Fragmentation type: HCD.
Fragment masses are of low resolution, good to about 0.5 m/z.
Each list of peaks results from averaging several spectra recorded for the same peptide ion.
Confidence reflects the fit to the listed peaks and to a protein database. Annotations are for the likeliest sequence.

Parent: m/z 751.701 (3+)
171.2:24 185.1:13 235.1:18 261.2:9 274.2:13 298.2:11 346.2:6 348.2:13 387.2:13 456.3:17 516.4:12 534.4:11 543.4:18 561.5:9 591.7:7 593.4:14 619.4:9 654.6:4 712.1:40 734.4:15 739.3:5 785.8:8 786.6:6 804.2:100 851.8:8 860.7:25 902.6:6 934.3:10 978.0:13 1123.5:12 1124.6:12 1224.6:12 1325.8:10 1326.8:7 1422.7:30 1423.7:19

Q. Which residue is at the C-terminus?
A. Arginine, R.

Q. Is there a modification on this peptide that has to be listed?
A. Modifications to report: none.

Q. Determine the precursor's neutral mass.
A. 2252.081 Da, which is the difference m/z − 1.00728 multiplied by 3.

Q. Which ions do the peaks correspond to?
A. 456.3 y4 | 593.4 y5 | 1123.5 y10 | 1224.6 y11 | 1325.8 y12 | 1422.7 y13 | 712.1 y13++ | 804.2 y15++ | 860.7 y16++ | 171.2 b2 | 387.2 b4 | 534.4 b5 | 734.4 b7 | 654.6 y12-H2O++ | 516.4 b5-H2O | 619.4 a6 | 934.3 y17++ or b18-H2O++ | 1326.8 y12 isotope | 1423.7 y13 isotope

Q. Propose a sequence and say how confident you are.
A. LGESFISPPTTSESINHSHGR (0.99)

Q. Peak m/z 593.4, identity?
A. mz=593.4; ion=y5; description=the last 5 residues (HSHGR), charge 1+

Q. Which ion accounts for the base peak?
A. You are looking at y15++ at m/z 804.2, which corresponds to the last 15 residues (SPPTTSESINHSHGR), charge 2+.

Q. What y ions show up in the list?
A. y4, y5, y10, y11, y12, y13, y15 and y16.